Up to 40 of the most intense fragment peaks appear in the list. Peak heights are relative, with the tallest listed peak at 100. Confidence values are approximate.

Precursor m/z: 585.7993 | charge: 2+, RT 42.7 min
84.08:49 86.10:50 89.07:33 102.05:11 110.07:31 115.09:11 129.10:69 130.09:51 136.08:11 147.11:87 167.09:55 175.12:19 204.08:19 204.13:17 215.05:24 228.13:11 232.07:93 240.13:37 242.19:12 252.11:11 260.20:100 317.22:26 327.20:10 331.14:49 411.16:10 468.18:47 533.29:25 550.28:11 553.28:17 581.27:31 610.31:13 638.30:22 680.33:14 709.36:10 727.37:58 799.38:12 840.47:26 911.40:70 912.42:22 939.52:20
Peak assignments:
m/z 147.11: y1 +K
m/z 260.20: y2 +L
m/z 533.29: y5 +GTD
m/z 727.37: y6 +H(+57.02)
m/z 939.52: y8 +VI
m/z 550.28: y9^2 +C(+57.02)
m/z 232.07: b2 +AC(+57.02)
m/z 331.14: b3 +V
m/z 638.30: b5 +IH(+57.02)
m/z 911.40: b8 +GTD
m/z 129.10: y1-H2O
m/z 130.09: y1-NH3
m/z 242.19: y2-H2O
m/z 709.36: y6-H2O
m/z 204.08: a2
m/z 610.31: a5
m/z 252.11: int. H(+57.02)G
m/z 468.18: int. H(+57.02)GTD
m/z 84.08: Imm-K-NH3
m/z 86.10: Imm-L/I
m/z 110.07: Imm-H
Ranking:
  AC(+57.02)VIH(+57.02)GTDLK (prob. 75%)

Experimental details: Taxonomy: Mus musculus. The sample: genotype: wild type. Proteins were cut into peptides with trypsin. Instrument used: Q Exactive Plus. Fragmentation used: HCD.